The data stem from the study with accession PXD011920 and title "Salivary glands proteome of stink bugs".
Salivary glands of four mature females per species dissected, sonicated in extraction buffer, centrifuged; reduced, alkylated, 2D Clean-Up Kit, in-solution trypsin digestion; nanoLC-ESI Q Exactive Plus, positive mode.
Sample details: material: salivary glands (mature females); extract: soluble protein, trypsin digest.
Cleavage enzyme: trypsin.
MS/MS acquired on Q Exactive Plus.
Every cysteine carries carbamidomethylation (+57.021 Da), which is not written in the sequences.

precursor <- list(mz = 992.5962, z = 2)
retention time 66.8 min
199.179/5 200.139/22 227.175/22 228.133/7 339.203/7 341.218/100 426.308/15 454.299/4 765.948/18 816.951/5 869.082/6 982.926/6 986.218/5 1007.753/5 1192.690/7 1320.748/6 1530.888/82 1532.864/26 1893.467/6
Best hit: LLNIPLQTYNNILTILK
Posterior probability: 0.90
PTMs: none
Theoretical neutral mass: 1983.1768 Da
Precursor mass error: +0.5 ppm
Bond coverage: 5 of 16
Residues whose order the peaks leave open: P5-L6, T8-K17
Ions assigned:
mz,ion
199.179,a2
200.139,internal-LN-CO
227.175,b2
228.133,internal-LN
339.203,internal-PLQ
341.218,b3
426.308,a4
454.299,b4
765.948,y13 2+
1192.690,y10
1320.748,y11
1530.888,y13